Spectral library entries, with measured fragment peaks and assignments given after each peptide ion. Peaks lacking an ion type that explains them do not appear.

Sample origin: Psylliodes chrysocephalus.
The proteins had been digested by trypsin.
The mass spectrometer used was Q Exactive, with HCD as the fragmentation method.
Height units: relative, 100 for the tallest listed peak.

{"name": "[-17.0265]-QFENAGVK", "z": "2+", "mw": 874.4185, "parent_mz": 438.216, "x": [72.081, 84.045, 84.082, 102.055, 120.081, 129.102, 130.087, 147.113, 231.113, 243.109, 246.179, 259.107, 303.205, 374.240, 388.153, 471.255, 488.283, 502.191, 573.228, 599.314, 600.306, 617.325], "height": [23, 11, 5, 27, 36, 17, 9, 32, 100, 4, 7, 19, 9, 18, 4, 5, 23, 3, 5, 10, 7, 12], "assignment": ["V immonium", "a1+", "K-NH3 immonium", "E immonium", "F immonium", "y1-H2O+", "y1-NH3+", "y1+", "a2+", "int. NAG", "y2+", "b2+", "y3+", "y4+", "b3+", "y5-NH3+", "y5+", "b4+", "b5+", "y6-H2O+", "y6-NH3+", "y6+"]}
Assignment confidence: 0.99

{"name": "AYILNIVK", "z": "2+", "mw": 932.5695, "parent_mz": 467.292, "x": [72.081, 84.081, 86.097, 129.102, 130.086, 136.076, 147.113, 185.165, 199.180, 200.139, 207.113, 213.159, 227.175, 228.134, 235.107, 246.181, 249.159, 277.155, 327.202, 341.218, 348.192, 350.240, 359.266, 440.285, 473.307, 586.392, 699.476], "height": [5, 4, 39, 6, 4, 63, 10, 3, 7, 3, 100, 1, 5, 11, 35, 9, 8, 2, 2, 24, 3, 1, 4, 5, 9, 29, 32], "assignment": ["V immonium", "K-NH3 immonium", "L/I immonium", "y1-H2O+", "y1-NH3+", "Y immonium", "y1+", "int. IV-CO", "int. IL-CO", "int. LN-CO", "a2+", "int. IV", "int. IL", "int. LN", "b2+", "y2+", "int. YI-CO", "int. YI", "int. NIV", "int. ILN", "b3+", "y6++", "y3+", "int. LNIV", "y4+", "y5+", "y6+"]}
Assignment confidence: 0.99